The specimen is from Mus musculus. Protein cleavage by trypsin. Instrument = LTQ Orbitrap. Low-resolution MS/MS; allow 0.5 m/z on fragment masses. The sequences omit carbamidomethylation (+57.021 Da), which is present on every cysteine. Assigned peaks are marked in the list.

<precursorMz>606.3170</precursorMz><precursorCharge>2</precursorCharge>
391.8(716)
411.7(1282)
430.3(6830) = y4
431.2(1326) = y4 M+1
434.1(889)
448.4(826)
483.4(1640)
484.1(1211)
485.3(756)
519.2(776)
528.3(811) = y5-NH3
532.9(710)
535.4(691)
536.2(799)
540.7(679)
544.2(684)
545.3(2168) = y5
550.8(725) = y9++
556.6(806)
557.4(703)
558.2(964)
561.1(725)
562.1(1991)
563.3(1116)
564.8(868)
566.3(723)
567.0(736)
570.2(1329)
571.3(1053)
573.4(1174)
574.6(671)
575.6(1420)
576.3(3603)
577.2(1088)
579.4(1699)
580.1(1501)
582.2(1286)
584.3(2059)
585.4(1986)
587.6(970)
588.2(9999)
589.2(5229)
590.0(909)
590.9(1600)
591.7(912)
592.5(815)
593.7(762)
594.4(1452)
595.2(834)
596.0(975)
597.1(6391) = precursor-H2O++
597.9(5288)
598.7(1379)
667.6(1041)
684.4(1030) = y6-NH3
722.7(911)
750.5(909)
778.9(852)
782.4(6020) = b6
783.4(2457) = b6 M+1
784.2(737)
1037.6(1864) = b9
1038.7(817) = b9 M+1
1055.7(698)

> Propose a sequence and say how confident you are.
[-17.0265]-QYVHRDLAAR
Confidence: high, 95%

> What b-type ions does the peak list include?
b6 and b9.

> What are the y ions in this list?
y4, y5 and y9.